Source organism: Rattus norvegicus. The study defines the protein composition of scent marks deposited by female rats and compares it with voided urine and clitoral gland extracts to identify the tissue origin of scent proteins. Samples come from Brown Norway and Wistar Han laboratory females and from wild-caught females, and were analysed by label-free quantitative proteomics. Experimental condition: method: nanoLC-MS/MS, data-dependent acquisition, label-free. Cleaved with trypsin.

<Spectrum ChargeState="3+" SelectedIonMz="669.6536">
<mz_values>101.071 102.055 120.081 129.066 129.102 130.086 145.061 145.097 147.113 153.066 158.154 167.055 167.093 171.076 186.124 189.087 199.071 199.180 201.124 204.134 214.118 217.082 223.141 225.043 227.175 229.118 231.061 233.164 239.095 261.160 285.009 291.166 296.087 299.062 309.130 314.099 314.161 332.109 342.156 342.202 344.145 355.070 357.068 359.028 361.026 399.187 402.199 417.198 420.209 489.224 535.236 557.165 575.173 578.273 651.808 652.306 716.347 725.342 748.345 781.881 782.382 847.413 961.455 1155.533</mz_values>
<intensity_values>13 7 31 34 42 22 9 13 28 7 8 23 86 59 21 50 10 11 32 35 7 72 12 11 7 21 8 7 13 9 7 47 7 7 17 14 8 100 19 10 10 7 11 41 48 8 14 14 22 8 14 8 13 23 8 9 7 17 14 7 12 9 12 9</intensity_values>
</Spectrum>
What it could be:
- TDDIIFFH[+57.0215]NVNVDESGK (confidence 0.90)
Modifications: carbamidomethylation on H8
Elemental formula: C88H131N23O31
Monoisotopic mass: 2005.9381 Da
Cleavages seen: 14 of 16
From protein: Odorant binding protein I f (Obp1f, Q9QYU9)
Residues whose order the peaks leave open: T1-D2, N11-V12
Ion assignments: 102.055 [E immonium]; 120.081 [F immonium]; 129.102 [y1-H2O]; 130.086 [y1-NH3]; 145.061 [internal SG]; 147.113 [y1]; 186.124 [y2-H2O]; 189.087 [a2]; 199.071 [b2-H2O]; 199.180 [internal II-CO]; 201.124 [internal DI-CO]; 204.134 [y2]; 214.118 [internal NV]; 217.082 [b2]; 227.175 [internal II]; 229.118 [internal DI]; 231.061 [internal DD]; 233.164 [internal IF-CO]; 261.160 [internal IF]; 291.166 [y3]; 309.130 [internal H[+57.0215]N]; 314.099 [b3-H2O]; 314.161 [internal FH[+57.0215]-CO]; 332.109 [b3]; 342.156 [internal FH[+57.0215]]; 342.202 [internal DII]; 344.145 [internal DDI]; 402.199 [y4-H2O]; 420.209 [y4]; 489.224 [internal FFH[+57.0215]]; 535.236 [y5]; 578.273 [y10^2+]; 651.808 [y11^2+]; 652.306 [y11^2+ 13C]; 725.342 [y12^2+]; 748.345 [y7]; 781.881 [y13^2+]; 782.382 [y13^2+ 13C]; 847.413 [y8]; 961.455 [y9]; 1155.533 [y10]